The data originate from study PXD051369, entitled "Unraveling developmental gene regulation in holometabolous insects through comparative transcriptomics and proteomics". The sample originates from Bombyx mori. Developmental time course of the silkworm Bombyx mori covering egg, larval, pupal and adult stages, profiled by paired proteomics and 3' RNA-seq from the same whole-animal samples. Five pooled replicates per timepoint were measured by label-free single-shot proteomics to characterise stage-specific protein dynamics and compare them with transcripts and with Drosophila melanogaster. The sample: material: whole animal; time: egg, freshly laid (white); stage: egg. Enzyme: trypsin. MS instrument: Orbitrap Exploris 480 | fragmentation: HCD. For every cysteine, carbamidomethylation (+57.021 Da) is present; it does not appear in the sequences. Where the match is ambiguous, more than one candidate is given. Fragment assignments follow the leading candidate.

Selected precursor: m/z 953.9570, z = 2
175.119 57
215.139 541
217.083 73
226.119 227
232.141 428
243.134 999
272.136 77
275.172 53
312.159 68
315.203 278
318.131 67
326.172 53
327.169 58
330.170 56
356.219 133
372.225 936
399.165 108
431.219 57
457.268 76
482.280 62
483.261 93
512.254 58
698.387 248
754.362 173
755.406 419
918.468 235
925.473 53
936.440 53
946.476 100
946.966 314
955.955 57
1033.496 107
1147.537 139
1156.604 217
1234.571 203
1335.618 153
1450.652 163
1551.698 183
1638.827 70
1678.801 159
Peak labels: 275.172 is y2 +QK, 372.225 is y3 +P, 698.387 is y6 +PTQ, 755.406 is y7 +G, 918.468 is y8 +Y, 1033.496 is y9 +D, 1147.537 is y10 +N, 1234.571 is y11 +S, 1335.618 is y12 +T, 1450.652 is y13 +D, 1551.698 is y14 +T, 243.134 is b2 +LE, 356.219 is b3 +I, 457.268 is b4 +T, 483.261 is y4-NH3, 215.139 is a2, 217.083 is internal TD, 226.119 is internal QP, 318.131 is internal TDT, 327.169 is internal PTQ
Best match: LEITDTSNDYGPTQPQK 99%
Mods: none; Molecular formula: C81H127N21O32; Theoretical neutral mass: 1905.8956 Da; Share of listed intensity explained: 67%; Bond coverage: 12 of 16; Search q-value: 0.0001; Neutral mass: 1905.899 Da; Order not fixed by the main ion series: L1-E2, P12-Q14, Q16-K17